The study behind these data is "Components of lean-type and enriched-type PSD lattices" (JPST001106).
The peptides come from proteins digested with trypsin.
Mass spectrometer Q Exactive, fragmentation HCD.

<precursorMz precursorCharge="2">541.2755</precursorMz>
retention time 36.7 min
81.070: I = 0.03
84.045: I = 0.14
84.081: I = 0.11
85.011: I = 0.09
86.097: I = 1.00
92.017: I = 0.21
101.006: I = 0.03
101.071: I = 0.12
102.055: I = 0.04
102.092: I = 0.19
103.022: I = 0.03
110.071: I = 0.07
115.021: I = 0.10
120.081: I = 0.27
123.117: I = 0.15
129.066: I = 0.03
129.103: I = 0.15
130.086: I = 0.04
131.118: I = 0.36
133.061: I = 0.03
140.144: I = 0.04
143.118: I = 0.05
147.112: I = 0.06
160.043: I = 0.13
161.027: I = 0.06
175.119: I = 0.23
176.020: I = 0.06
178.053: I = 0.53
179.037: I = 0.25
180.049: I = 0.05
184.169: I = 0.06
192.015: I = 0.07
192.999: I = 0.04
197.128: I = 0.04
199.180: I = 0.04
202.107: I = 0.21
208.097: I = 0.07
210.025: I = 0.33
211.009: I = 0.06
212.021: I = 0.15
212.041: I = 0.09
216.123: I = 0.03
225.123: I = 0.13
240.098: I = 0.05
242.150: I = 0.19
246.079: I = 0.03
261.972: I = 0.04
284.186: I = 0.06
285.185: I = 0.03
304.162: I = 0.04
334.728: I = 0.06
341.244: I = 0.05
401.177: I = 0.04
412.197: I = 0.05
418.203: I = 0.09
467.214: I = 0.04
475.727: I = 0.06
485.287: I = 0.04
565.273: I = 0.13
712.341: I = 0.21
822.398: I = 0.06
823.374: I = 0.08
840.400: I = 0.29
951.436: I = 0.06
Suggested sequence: LQQFFNER
Confidence: firm, 99%
Modified residues: none; Calculated monoisotopic mass: 1080.5352 Da; Share of listed intensity explained: 41%; Bond coverage: 6 of 7; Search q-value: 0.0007; Residues whose order the peaks leave open: L1-Q2
Peak labels:
- 84.045: immonium E-H2O
- 86.097: immonium L/I
- 101.071: immonium Q
- 102.055: immonium E
- 120.081: immonium F
- 175.119: y1
- 225.123: b2-NH3
- 242.150: b2
- 304.162: y2
- 401.177: y3-NH3
- 418.203: y3
- 475.727: y7-H2O^2+
- 565.273: y4
- 712.341: y5
- 823.374: y6-NH3
- 840.400: y6
- 951.436: y7-NH3